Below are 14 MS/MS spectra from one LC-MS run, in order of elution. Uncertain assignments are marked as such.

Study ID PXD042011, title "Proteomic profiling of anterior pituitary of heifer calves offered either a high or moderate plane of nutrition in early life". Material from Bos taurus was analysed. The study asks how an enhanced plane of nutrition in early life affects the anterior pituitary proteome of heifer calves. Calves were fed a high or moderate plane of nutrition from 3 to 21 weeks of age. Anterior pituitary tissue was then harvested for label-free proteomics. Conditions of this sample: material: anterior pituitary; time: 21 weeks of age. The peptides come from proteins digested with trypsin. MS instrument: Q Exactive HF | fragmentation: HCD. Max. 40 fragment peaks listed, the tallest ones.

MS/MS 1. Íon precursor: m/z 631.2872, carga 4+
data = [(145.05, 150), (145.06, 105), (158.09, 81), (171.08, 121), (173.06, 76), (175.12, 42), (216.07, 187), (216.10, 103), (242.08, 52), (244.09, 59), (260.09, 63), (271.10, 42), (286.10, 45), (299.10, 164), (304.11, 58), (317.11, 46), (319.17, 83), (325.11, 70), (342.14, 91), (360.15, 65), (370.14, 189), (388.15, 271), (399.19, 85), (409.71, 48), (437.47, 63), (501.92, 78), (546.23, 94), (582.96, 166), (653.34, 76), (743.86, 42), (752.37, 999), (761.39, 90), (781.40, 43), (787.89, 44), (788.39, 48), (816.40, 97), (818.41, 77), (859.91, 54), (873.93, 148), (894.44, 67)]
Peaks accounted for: {"761.39": "y7", "818.41": "y8", "409.71": "y8^2", "816.40": "y15^2", "859.91": "y16^2"}
Best match: AADEDWDSELDDDLLGEDLLSGK isolated at M+1 [45%]

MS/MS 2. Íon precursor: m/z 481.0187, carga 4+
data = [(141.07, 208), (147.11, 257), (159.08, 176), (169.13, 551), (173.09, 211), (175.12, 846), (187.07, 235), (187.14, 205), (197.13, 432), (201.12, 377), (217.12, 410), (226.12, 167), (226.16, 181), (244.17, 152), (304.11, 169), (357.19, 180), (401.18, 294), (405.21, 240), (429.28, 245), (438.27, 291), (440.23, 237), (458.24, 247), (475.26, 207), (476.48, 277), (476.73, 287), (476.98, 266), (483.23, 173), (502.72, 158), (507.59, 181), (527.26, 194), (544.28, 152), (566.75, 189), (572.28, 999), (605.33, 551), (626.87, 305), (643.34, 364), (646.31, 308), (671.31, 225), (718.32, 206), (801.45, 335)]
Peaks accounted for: {"147.11": "y1", "429.28": "y3", "626.87": "y10^2", "357.19": "b3", "458.24": "b4", "572.28": "b5", "440.23": "b4-H2O", "544.28": "a5", "438.27": "internal-PVIQ"}
Best match: REATNPPVIQEEKPK[Carbamidomethyl]K [35%]

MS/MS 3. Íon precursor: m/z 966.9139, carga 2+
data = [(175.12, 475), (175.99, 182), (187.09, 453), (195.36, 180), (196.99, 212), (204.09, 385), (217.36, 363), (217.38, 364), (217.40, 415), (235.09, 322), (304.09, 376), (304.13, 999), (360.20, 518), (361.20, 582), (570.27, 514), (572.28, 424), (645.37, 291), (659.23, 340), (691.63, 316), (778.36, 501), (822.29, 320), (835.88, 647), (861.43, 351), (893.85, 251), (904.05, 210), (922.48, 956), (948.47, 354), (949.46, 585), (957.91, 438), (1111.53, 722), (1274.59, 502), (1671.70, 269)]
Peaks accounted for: {"645.37": "y5", "861.43": "y7", "1111.53": "y9", "1274.59": "y10", "778.36": "y13^2", "835.88": "y14^2", "659.23": "b6", "822.29": "b7", "893.85": "b15^2", "235.09": "a2", "957.91": "parent-H2O^2"}
Best match: MMN[Deamidated]GSHYSYSENRVEK [90%]
Monoisotopic mass: 1931.8142 Da
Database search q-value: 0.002
Source protein: Parkinson disease protein 7 homolog (PARK7, Q5E946)
Species: Bos taurus

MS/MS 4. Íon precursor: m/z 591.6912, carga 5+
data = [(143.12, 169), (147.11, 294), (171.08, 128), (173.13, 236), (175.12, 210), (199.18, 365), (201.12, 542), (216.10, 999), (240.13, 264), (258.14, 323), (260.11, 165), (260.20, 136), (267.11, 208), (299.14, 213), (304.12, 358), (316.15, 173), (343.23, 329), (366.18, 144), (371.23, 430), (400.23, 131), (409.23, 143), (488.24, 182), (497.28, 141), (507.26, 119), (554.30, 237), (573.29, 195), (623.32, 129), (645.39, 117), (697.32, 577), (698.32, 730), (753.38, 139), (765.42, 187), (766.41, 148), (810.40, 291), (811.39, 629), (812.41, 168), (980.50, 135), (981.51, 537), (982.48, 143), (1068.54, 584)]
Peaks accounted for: {"147.11": "y1", "260.20": "y2", "766.41": "y6", "982.48": "y8", "267.11": "b2", "366.18": "b3", "240.13": "b4^2", "623.32": "b11^2", "371.23": "y3-H2O"}
Best match: HEVLKEN[Deamidated]GVTHPIDYHTTDYVDEIK isolated at M+1 [75%]

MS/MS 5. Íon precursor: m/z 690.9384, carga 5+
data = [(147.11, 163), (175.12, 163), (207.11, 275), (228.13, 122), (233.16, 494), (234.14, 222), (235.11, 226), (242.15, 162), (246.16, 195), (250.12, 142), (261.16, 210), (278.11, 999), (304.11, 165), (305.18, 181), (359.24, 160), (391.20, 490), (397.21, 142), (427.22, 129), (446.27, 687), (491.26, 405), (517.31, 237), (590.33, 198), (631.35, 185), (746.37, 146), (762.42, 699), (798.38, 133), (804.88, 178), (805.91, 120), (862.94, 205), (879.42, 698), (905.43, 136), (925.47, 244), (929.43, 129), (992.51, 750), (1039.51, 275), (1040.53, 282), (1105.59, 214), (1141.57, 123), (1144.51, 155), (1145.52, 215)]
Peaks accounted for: none made
Best match: no reliable match

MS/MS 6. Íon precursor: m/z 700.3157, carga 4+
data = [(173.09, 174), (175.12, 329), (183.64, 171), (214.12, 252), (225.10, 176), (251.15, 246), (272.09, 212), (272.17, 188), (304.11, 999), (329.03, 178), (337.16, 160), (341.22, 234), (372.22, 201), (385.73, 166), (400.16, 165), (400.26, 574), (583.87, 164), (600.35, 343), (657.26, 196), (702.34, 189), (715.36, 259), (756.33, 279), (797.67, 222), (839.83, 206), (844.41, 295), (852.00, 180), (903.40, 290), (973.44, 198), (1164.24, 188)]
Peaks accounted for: {"400.26": "y3", "600.35": "y5", "715.36": "y6", "844.41": "y7", "973.44": "y8", "400.16": "b3", "657.26": "b5", "756.33": "b6", "903.40": "b7"}
Best match: DFHQEVFLGKDMDDFEEDAEPRK isolated at M+1 [90%]
Monoisotopic mass: 2796.2337 Da
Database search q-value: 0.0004
Source protein: 45 kDa calcium-binding protein (SDF4, Q3ZBZ1)
Species: Bos taurus

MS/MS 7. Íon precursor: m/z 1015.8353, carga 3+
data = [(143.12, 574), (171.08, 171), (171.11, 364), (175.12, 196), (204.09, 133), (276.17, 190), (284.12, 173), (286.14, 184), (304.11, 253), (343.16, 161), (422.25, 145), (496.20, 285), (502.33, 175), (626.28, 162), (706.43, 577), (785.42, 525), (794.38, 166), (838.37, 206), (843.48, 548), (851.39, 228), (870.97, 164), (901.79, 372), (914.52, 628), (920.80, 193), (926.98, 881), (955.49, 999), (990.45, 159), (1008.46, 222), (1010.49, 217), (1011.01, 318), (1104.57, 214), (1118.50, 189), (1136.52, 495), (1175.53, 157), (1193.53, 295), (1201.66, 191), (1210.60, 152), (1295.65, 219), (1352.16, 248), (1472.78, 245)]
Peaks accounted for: {"175.12": "y1", "276.17": "y2", "502.33": "y4", "706.43": "y6", "843.48": "y7", "422.25": "y7^2", "914.52": "y8", "1201.66": "y11", "1472.78": "y14", "785.42": "y15^2", "926.98": "y18^2", "955.49": "y19^2", "1104.57": "y22^2", "1210.60": "y24^2", "1295.65": "y26^2", "1352.16": "y27^2", "171.11": "b2", "286.14": "b3", "343.16": "b4", "626.28": "b7", "838.37": "b9", "1008.46": "b11", "1136.52": "b12", "1193.53": "b13", "1011.01": "y20-NH3^2", "990.45": "b11-H2O", "1118.50": "b12-H2O", "1175.53": "b13-H2O", "143.12": "a2", "171.08": "internal-GP[Oxidation]", "284.12": "internal-GP[Oxidation]P[Oxidation]", "496.20": "internal-P[Oxidation]P[Oxidation]GPD"}
Best match: GLDGP[Oxidation]P[Oxidation]GPDGLQGP[Oxidation]P[Oxidation]GPP[Oxidation]GTSSIAHGFLITR [70%]

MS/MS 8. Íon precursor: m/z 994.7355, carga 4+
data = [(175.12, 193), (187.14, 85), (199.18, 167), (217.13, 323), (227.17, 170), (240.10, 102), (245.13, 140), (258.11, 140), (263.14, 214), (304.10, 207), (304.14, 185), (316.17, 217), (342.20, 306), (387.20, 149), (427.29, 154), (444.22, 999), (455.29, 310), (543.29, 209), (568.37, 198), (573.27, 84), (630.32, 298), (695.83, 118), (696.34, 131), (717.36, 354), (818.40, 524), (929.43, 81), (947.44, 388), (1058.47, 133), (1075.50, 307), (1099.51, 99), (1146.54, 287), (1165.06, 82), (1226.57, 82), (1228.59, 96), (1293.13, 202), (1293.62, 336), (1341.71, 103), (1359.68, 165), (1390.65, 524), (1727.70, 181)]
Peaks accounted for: {"175.12": "y1", "387.20": "y3", "444.22": "y4", "543.29": "y5", "630.32": "y6", "717.36": "y7", "818.40": "y8", "947.44": "y9", "1075.50": "y10", "1146.54": "y11", "1293.62": "y12", "1390.65": "y13", "695.83": "y13^2", "227.17": "b2", "342.20": "b3", "455.29": "b4", "568.37": "b5", "1359.68": "b12", "1293.13": "b23^2", "263.14": "y5-H2O^2", "929.43": "y9-H2O", "1058.47": "y10-NH3", "199.18": "a2", "427.29": "a4", "217.13": "internal-PF-CO", "240.10": "internal-EQ-H2O", "245.13": "internal-PF", "258.11": "internal-EQ", "316.17": "internal-PFA", "573.27": "internal-PFAQE", "696.34": "y13^2 M+1"}
Best match: ILDILGETC[Carbamidomethyl]KSEPVKEEGSELEQPFAQETSSVGPDR isolated at M+1 [90%]
Monoisotopic mass: 3973.9103 Da
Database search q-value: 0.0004

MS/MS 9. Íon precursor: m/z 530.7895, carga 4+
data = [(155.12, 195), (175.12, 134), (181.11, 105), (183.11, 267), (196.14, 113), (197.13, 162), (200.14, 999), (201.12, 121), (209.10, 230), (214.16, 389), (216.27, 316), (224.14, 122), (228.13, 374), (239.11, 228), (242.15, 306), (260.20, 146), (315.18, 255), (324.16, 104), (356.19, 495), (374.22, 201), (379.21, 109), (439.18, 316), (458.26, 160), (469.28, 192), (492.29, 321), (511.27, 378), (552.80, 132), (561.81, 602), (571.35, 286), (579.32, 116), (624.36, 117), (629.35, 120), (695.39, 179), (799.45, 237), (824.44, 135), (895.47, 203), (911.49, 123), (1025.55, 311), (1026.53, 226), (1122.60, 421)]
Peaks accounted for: {"175.12": "y1", "374.22": "y3", "511.27": "y4", "624.36": "y5", "695.39": "y6", "824.44": "y7", "895.47": "y8", "209.10": "b2", "379.21": "b4", "492.29": "b5", "629.35": "b6", "315.18": "b6^2", "181.11": "a2", "242.15": "internal-AGL"}
Best match: HAGLIHLLTHMAEALHQAR isolated at M+1 [99%]
Monoisotopic mass: 2118.1269 Da
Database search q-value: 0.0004
Source protein: Chitinase domain-containing protein 1 (CHID1, Q5EAB4)
Species: Bos taurus

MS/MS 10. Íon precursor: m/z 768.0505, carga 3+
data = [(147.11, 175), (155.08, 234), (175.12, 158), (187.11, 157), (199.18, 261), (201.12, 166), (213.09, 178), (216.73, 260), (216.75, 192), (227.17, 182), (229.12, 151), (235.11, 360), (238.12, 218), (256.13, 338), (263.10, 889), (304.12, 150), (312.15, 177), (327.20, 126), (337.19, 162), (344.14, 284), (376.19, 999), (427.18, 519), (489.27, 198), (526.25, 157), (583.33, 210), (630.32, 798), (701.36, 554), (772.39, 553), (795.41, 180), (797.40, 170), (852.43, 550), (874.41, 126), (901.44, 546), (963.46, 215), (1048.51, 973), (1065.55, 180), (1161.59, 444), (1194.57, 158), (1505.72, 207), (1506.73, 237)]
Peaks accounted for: {"147.11": "y1", "583.33": "y4", "795.41": "y6", "852.43": "y7", "1505.72": "y13", "155.08": "b2", "256.13": "b3", "797.40": "b8", "963.46": "y8-NH3", "238.12": "b3-H2O", "337.19": "b4-H2O", "312.15": "internal-DVP", "344.14": "internal-DID", "427.18": "internal-DVPD", "526.25": "internal-PDVDV", "1506.73": "y13 M+1"}
Best match: GPTVDIDVPDVDVQGPDWHLK [40%]

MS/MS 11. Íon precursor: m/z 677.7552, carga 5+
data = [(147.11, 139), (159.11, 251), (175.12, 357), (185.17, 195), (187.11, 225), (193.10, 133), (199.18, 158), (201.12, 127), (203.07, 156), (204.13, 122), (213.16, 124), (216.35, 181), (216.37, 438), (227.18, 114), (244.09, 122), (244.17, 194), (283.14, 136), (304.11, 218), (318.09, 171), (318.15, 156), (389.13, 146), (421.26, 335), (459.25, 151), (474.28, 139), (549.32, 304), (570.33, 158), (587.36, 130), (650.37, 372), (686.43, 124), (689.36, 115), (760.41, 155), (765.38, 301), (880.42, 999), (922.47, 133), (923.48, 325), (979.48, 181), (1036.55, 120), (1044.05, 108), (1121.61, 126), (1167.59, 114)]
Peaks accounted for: {"175.12": "y1", "421.26": "y3", "549.32": "y4", "650.37": "y5", "765.38": "y6", "880.42": "y7", "979.48": "y8", "1121.61": "b20^2", "283.14": "a2"}
Best match: YFHTAVSRPGLREPLFITVGYVDDTQFVR isolated at M+1 [90%]
Monoisotopic mass: 3382.7462 Da
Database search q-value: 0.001

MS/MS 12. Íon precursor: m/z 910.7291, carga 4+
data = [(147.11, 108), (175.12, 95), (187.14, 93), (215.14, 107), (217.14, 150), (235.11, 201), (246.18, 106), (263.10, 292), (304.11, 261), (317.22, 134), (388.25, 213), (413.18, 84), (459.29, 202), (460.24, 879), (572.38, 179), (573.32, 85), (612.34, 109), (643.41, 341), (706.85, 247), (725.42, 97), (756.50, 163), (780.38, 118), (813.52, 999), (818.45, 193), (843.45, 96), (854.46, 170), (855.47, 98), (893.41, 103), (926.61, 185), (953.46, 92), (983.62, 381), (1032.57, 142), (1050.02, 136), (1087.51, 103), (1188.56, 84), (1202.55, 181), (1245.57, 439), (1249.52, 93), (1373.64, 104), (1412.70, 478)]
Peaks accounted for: {"147.11": "y1", "246.18": "y2", "317.22": "y3", "388.25": "y4", "459.29": "y5", "572.38": "y6", "643.41": "y7", "756.50": "y8", "813.52": "y9", "926.61": "y10", "983.62": "y11", "1245.57": "b11", "1050.02": "b19^2", "217.14": "a2", "187.14": "internal-TI-CO", "215.14": "internal-TI"}
Best match: MIEDAEREGTIKPGDTIIEPTSGNTGIGLALAAAVK isolated at M+1 [90%]
Monoisotopic mass: 3637.8873 Da
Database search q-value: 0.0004
Source protein: Cystathionine beta-synthase (CBS, A0A3Q1LSY7)
Species: Bos taurus

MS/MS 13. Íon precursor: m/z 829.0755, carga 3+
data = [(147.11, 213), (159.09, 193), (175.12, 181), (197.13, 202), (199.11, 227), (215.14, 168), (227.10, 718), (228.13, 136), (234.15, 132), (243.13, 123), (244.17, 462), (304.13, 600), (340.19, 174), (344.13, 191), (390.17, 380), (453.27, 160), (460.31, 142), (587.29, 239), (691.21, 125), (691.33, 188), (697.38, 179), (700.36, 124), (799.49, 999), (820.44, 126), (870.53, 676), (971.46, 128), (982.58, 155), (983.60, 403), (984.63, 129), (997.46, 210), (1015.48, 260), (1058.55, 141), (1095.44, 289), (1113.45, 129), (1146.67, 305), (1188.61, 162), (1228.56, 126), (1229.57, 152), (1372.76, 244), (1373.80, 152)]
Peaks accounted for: {"147.11": "y1", "234.15": "y2", "460.31": "y4", "799.49": "y7", "870.53": "y8", "983.60": "y9", "1146.67": "y10", "1372.76": "y12", "1113.45": "b9", "697.38": "b6-H3PO4", "1015.48": "b9-H3PO4", "1095.44": "b9-H2O", "199.11": "internal-TP", "215.14": "internal-EI-CO", "227.10": "internal-PE", "243.13": "internal-EI", "340.19": "internal-PEI", "390.17": "internal-PEY", "453.27": "internal-PEII", "159.09": "imm W"}
Best match: GRTWT[Phospho]LC[Carbamidomethyl]GTPEYLAPEIILSK [50%]; or GRT[Phospho]WTLC[Carbamidomethyl]GTPEYLAPEIILSK [30%]

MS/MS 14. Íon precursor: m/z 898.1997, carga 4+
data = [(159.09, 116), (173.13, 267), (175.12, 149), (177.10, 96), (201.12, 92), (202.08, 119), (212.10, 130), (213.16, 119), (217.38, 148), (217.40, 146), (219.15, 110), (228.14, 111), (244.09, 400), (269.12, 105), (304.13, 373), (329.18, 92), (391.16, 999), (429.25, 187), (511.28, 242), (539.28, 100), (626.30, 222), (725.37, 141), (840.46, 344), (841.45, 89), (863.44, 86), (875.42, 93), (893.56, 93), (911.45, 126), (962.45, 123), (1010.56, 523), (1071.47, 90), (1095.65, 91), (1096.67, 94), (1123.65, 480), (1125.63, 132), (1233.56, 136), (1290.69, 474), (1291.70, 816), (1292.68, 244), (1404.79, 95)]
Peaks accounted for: {"175.12": "y1", "511.28": "y5", "626.30": "y6", "725.37": "y7", "911.45": "y8", "1071.47": "y9", "840.46": "b7", "1010.56": "b9", "1123.65": "b10", "1095.65": "a10", "244.09": "internal-DAG", "269.12": "internal-PNG", "329.18": "internal-SQL", "159.09": "imm W"}
Best match: RILVQDDLGLPNGLTFDAYSSQLC[Carbamidomethyl]WVDAGAHR isolated at M+2 [80%]; or RILVQDDLGLPN[Deamidated]GLTFDAYSSQLC[Carbamidomethyl]WVDAGAHR isolated at M+1 [10%]
Source protein: Nidogen-1 (NID1, A6QNS6)
Species: Bos taurus